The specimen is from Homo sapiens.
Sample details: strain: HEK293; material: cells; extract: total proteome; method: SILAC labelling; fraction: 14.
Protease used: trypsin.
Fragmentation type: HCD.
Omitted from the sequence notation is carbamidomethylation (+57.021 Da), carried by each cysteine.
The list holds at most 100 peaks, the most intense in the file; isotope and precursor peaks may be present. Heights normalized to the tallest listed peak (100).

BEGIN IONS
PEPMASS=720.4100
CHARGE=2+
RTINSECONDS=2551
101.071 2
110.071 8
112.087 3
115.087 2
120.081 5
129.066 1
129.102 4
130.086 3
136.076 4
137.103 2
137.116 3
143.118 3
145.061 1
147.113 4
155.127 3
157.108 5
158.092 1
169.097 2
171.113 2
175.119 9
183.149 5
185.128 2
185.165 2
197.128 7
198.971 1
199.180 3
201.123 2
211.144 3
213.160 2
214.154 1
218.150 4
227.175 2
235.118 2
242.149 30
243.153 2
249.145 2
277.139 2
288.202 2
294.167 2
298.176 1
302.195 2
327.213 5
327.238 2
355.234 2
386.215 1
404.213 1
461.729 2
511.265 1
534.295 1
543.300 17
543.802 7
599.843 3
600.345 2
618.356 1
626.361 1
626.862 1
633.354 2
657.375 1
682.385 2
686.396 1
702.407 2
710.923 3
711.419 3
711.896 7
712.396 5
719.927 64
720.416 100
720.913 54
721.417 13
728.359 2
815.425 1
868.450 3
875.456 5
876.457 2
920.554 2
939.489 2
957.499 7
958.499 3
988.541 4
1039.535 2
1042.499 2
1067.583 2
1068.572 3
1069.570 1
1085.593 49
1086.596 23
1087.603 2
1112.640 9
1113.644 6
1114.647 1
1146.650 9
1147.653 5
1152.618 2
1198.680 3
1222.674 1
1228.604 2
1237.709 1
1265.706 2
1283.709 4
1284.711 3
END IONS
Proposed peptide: GALLPLSIRDGEAK (confidence 99%)
Modifications: none | Formula: C63H110N18O20 | Mass error: -6.2 ppm | From protein: Exocyst complex component 2 (EXOC2, Q96KP1) | Taxon: Homo sapiens | Measured neutral mass: 1438.805 Da
Labelled peaks: a2 = 101.071; imm. R-NH3 = 112.087; b2 = 129.066; y1-H2O = 129.102; y1-NH3 = 130.086; y1 = 147.113; internal LP-CO = 183.149; internal AL = 185.128; internal LL-CO = 199.180; y2-NH3 = 201.123; internal LP = 211.144; a3 = 214.154; y2 = 218.150; internal LL = 227.175; b3 = 242.149; b3 isotope = 243.153; internal PLS = 298.176; a4 = 327.238; b4 = 355.234; y4 = 404.213; y10-H2O++ = 534.295; y10++ = 543.300; y10++ isotope = 543.802; y11++ = 599.843; y11++ isotope = 600.345; internal PLSIRD = 682.385; parent-NH3++ = 711.896; parent-NH3++ isotope = 712.396; parent++ = 720.416; parent++ isotope = 720.913; parent++ 2nd isotope = 721.417; y8 = 875.456; y8 isotope = 876.457; y9 = 988.541; y10-H2O = 1067.583; y10-NH3 = 1068.572; y10-NH3 isotope = 1069.570; y10 = 1085.593; y10 isotope = 1086.596; y10 2nd isotope = 1087.603; y11 = 1198.680; b12 = 1222.674